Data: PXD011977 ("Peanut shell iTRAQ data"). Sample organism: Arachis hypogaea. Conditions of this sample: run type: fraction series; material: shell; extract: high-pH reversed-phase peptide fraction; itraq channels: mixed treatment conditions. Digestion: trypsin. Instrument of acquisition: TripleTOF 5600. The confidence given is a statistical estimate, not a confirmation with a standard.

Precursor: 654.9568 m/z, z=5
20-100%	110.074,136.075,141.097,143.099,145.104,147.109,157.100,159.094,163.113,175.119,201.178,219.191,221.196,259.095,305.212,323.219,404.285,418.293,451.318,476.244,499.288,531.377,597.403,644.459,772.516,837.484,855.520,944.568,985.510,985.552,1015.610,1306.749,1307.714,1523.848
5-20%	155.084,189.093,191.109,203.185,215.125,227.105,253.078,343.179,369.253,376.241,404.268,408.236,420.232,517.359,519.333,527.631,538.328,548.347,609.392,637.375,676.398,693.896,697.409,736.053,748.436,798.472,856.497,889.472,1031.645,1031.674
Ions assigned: y1 at 175.12; y5 at 597.40; y7 at 798.47; y8 at 855.52; b1^2 at 369.25; b3 at 1031.65; b6^2 at 693.90; b7 at 1523.85; b8^3 at 527.63; b14^3 at 736.05; y8-H2O at 837.48; imm(H) at 110.07; tag ion at 305.21
Possible sequences:
1. (+304.21)-K(+304.21)FFPEEHGPVTNVDPIGNSPVIIR (75%)
2. (+304.21)-ILNSSSQPSC(+57.02)AFC(+57.02)INK(+304.21)K(+304.21)SC(+57.02)R selected as M+1 (5%)
3. another sequence or form (20%)
More than one sequence is compatible with the scan.